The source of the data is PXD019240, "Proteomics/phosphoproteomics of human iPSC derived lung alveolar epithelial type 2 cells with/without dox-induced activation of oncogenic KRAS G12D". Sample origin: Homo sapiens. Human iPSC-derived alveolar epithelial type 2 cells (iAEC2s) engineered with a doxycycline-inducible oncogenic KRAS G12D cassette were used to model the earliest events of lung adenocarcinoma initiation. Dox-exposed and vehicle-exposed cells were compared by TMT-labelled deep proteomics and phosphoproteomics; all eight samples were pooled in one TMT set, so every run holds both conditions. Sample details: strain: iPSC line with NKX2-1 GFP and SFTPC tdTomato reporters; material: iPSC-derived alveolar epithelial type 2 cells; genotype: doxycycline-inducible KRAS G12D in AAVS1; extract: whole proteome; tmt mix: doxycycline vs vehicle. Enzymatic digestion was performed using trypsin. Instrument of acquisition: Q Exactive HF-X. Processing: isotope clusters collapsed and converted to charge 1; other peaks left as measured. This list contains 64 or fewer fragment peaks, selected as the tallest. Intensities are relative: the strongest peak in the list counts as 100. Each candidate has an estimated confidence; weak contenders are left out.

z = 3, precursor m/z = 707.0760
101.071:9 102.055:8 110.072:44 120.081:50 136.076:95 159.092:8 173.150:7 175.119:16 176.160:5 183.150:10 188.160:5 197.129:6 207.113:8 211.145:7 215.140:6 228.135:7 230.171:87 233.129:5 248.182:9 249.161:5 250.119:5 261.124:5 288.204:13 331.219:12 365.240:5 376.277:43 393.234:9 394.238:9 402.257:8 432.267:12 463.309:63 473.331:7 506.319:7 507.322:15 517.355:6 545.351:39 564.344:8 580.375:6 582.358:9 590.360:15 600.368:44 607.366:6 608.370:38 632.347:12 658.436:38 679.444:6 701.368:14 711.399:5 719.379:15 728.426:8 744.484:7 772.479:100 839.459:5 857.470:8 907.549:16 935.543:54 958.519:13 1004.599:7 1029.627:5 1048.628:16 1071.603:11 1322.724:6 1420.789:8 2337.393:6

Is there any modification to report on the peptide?
Yes; a TMT 6/10/11-plex tag on the N-terminus and a TMT 6/10/11-plex tag on K14.

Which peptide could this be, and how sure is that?
[TMT6plex]-TTLLNYILTEQHSK[TMT6plex]
Confidence: 99%

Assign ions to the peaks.
376.28 y1 | 463.31 y2 | 600.37 y3 | 728.43 y4 | 857.47 y5 | 958.52 y6 | 1071.60 y7 | 331.22 b1 | 432.27 b2 | 545.35 b3 | 658.44 b4 | 772.48 b5 | 935.54 b6 | 1048.63 b7 | 582.36 y3-H2O | 711.40 y4-NH3 | 839.46 y5-H2O | 517.36 a3 | 744.48 a5 | 907.55 a6 | 197.13 int TL-H2O | 215.14 int TL | 228.14 int LN | 101.07 imm(Q) | 102.06 imm(E) | 110.07 imm(H) | 136.08 imm(Y) | 230.17 intact tag

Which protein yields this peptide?
Zinc-regulated GTPase metalloprotein activator 1E (ZNG1E, Q5RIA9), residues 56 to 69 (not unique: other genes encoding it, 4).

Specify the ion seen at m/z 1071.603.
m/z 1071.603 corresponds to y7, i.e. the last 7 residues (LTEQHSK), charge 1+.

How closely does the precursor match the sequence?
Referenced to the computed m/z of 707.0770, the error is -1.4 ppm.